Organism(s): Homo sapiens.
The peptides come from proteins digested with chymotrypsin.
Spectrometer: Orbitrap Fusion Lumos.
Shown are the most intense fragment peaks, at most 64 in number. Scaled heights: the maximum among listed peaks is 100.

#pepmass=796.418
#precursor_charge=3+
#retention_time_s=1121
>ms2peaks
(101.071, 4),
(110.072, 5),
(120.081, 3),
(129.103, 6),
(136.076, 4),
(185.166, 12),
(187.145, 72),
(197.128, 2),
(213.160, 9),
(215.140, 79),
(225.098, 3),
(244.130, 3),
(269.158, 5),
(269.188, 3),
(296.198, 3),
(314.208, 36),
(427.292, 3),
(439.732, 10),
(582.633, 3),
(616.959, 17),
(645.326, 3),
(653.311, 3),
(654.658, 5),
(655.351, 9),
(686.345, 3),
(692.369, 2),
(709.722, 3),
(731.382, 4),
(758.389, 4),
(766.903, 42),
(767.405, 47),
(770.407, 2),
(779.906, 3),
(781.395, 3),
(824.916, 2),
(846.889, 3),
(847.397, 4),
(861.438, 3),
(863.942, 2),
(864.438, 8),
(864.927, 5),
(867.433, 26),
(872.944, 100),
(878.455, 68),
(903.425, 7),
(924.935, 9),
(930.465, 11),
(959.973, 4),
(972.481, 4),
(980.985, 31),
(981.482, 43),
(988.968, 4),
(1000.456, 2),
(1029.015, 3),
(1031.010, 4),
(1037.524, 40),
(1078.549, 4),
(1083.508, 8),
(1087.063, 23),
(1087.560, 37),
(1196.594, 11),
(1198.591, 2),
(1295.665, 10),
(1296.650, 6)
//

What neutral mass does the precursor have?
Using (m/z − 1.00728) × 3, the mass is 2386.232 Da.

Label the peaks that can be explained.
653.311: y4+, 781.395: y5+, 878.455: y6+, 439.732: y6++, 731.382: y11++, 766.903: y12++, 872.944: y14++, 930.465: y15++, 980.985: y16++, 1037.524: y17++, 1087.063: y18++, 215.140: b2+, 314.208: b3+, 427.292: b4+, 861.438: y6-NH3+, 758.389: y12-NH3++, 863.942: y14-H2O++, 864.438: y14-NH3++, 972.481: y16-NH3++, 1029.015: y17-NH3++, 1078.549: y18-NH3++, 197.128: b2-H2O+, 296.198: b3-H2O+, 187.145: a2+, 185.166: int(LV-CO), 213.160: int(LV), 244.130: int(KD), 136.076: Imm-Y, 767.405: y12++ isotope, 981.482: y16++ isotope, 1087.560: y18++ isotope

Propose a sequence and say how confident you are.
1. TLVLTDPDAPSRKDPKYREW (confidence 0.99)

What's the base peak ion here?
m/z 872.944: y14++, the last 14 residues (PDAPSRKDPKYREW), charge 2+.

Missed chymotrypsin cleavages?
No cut occurred after L2, L4 and Y17, so the count is 3.

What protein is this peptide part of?
Phosphatidylethanolamine-binding protein 1 (PEBP1, P30086), residues 65 to 84.